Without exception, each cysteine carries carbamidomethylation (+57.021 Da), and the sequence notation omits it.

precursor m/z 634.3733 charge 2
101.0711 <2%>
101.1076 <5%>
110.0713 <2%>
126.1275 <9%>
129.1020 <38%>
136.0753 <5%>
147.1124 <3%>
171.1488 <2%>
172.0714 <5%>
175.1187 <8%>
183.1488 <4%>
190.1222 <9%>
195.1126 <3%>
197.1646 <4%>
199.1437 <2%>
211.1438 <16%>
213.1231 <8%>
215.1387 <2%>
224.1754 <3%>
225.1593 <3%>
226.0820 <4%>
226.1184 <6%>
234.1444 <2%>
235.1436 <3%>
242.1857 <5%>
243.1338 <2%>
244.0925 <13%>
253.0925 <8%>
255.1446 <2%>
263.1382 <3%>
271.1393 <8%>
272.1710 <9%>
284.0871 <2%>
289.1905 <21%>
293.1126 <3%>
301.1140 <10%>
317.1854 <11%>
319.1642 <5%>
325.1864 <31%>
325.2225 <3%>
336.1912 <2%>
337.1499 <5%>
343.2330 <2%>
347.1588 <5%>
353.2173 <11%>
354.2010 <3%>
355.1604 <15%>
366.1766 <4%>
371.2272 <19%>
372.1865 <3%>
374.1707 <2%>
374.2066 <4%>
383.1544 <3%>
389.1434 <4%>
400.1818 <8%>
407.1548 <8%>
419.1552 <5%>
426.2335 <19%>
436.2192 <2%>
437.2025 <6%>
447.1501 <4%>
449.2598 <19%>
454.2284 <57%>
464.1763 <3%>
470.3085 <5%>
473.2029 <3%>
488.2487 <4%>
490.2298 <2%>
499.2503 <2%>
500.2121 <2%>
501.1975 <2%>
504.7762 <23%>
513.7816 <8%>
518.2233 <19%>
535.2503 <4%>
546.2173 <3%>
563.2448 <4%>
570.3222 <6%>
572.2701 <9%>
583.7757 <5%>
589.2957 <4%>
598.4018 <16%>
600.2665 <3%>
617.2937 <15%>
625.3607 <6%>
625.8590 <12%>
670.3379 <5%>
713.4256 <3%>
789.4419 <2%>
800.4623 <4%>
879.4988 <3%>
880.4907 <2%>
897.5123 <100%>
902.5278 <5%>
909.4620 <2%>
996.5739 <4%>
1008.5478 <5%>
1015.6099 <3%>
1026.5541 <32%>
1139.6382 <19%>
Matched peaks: 175.1187 -> y1+ +R; 272.1710 -> y2+ +P; 470.3085 -> y4+ +VV; 598.4018 -> y5+ +K; 713.4256 -> y6+ +D; 800.4623 -> y7+ +S; 1026.5541 -> y9+ +EP; 513.7816 -> y9++; 1139.6382 -> y10+ +L; 570.3222 -> y10++; 242.1857 -> b2+ +KL; 371.2272 -> b3+ +E; 670.3379 -> b6+ +PSD; 449.2598 -> b8++ +KV; 996.5739 -> b9+ +V; 255.1446 -> y2-NH3+; 1008.5478 -> y9-H2O+; 504.7762 -> y9-H2O++; 224.1754 -> b2-H2O+; 225.1593 -> b2-NH3+; 353.2173 -> b3-H2O+; 354.2010 -> b3-NH3+; 879.4988 -> b8-H2O+; 101.1076 -> a1+; 343.2330 -> a3+; 625.3607 -> prec-H2O++; 625.8590 -> prec-NH3++; 171.1488 -> internal-VV-CO; 199.1437 -> internal-VV; 215.1387 -> internal-LE-CO; 243.1338 -> internal-LE
Top hit: KLEPSDKVVPR
Certainty: 0.99
Other candidates: none
PTMs: none; Molecular formula: C56H98N16O17; From protein: Titin (TTN, Q8WZ42)

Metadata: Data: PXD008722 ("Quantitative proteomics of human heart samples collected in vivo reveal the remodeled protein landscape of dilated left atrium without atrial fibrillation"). Sample from Homo sapiens. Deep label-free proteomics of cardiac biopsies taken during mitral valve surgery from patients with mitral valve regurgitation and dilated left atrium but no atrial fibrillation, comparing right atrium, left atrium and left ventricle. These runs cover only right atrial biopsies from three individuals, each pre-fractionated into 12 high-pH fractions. Conditions of this sample: material: right atrium biopsy; clinical group: mitral valve regurgitation; fraction: 2. Proteins were cut into peptides with trypsin. Run on Q Exactive, fragmented with HCD.